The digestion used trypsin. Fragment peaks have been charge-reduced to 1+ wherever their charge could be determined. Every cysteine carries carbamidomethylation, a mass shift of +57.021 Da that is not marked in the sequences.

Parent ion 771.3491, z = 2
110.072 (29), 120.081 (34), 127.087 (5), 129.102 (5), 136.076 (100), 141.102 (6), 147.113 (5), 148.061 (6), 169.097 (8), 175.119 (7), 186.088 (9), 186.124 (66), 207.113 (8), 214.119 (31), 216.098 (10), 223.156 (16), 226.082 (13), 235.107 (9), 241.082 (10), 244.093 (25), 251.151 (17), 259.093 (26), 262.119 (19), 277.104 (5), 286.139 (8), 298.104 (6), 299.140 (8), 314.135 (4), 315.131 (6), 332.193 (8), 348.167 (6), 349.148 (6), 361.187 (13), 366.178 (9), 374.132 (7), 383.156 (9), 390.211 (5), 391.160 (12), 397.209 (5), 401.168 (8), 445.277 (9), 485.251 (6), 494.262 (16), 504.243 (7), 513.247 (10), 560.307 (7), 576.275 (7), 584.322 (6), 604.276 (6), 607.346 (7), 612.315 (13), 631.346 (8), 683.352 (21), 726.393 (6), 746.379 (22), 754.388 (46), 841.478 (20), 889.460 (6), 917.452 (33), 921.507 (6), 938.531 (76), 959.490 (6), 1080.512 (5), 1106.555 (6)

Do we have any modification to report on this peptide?
No, nothing to report.

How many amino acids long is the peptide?
Its length is 13 residues.

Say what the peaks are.
mz,ion
110.072,imm(H)
120.081,imm(F)
136.076,imm(Y)
148.061,y1
186.088,int AN
207.113,int AY-CO
216.098,int NE-CO
223.156,a2
226.082,int NE-H2O
235.107,int AY
244.093,int NE
251.151,b2
259.093,y2-H2O
277.104,y2
315.131,int ANE
348.167,b3-H2O
366.178,b3
485.251,a4
513.247,b4
576.275,b10^2
584.322,a5
612.315,b5
683.352,b6
726.393,a7
754.388,b7
889.460,a8
917.452,b8
1080.512,b9

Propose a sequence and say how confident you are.
HIDFVAAYYANEE
How sure: 99%